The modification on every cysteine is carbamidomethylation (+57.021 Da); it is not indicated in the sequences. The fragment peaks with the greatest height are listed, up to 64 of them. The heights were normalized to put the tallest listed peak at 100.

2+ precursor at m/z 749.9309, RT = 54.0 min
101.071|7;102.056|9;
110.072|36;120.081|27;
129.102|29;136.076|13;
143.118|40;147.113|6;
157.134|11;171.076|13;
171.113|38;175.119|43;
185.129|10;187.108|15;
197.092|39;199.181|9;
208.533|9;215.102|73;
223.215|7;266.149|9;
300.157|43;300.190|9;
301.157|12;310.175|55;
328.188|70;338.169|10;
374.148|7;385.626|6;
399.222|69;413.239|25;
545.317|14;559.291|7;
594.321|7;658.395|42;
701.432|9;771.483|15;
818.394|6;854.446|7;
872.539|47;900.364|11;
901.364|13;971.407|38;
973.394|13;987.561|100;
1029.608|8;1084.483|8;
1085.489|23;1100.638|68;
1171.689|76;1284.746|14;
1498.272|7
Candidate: [+26.0157]-TSIAIDTIINQKR
P(correct): 90%
Mods: an acetaldehyde adduct on the N-terminus
Theoretical neutral mass: 1497.8515 Da
Precursor error: -2.8 ppm
Intensity explained: 66%
Cleavages seen: 9 of 12
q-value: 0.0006
Source protein: ATP synthase F(1) complex subunit alpha, mitochondrial (ATP5F1A, P25705)
Precursor neutral mass: 1497.847 Da
Order taken from the database: T1-S2, N10-K12
Explained peaks: 175.119 y1, 545.317 y4, 658.395 y5, 771.483 y6, 872.539 y7, 987.561 y8, 1100.638 y9, 1171.689 y10, 1284.746 y11, 215.102 b2, 328.188 b3, 399.222 b4, 197.092 b2-H2O, 310.175 b3-H2O, 187.108 a2, 300.190 a3, 157.134 internal IA-CO, 185.129 internal IA, 300.157 internal AID, 413.239 internal IAID, 101.071 imm(Q)

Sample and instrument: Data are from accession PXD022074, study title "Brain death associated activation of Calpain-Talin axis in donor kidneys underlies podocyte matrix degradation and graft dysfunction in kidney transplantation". Origin (species): Homo sapiens. Experimental condition: run type: fraction series; material: kidney cortex biopsy, pooled; fraction: gel slice 13. Enzymatic digestion was performed using trypsin. MS/MS acquired on Q Exactive HF.